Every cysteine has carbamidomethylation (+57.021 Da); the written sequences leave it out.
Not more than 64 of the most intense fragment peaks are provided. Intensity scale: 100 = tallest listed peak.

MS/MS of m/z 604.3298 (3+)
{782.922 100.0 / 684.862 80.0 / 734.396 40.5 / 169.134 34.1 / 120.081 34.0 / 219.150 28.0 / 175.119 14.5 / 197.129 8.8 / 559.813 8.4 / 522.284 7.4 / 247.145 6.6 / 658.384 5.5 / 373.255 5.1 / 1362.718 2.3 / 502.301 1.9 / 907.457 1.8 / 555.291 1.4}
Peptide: VFPVYSPIVEGVEVVR with a sodium ion in place of a proton (+21.982 Da) (unlocalised)
Confidence: very likely
Interpreted peaks: y14^2 = 782.92, y12^2 = 684.86, y13^2 = 734.40, internal-PV-CO = 169.13, Imm-F = 120.08, a2 = 219.15, y1 = 175.12, internal-PV = 197.13, y10^2 = 559.81, y14^3 = 522.28, b2 = 247.15, y6 = 658.38, y3 = 373.26, y4 = 502.30

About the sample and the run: The sample under study is from Brucella abortus. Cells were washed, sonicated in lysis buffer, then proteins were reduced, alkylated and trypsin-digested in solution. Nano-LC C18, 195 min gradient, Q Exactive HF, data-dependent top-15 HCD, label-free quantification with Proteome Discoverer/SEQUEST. Conditions of this sample: strain: 104-M; material: cells. Digestion was done with trypsin.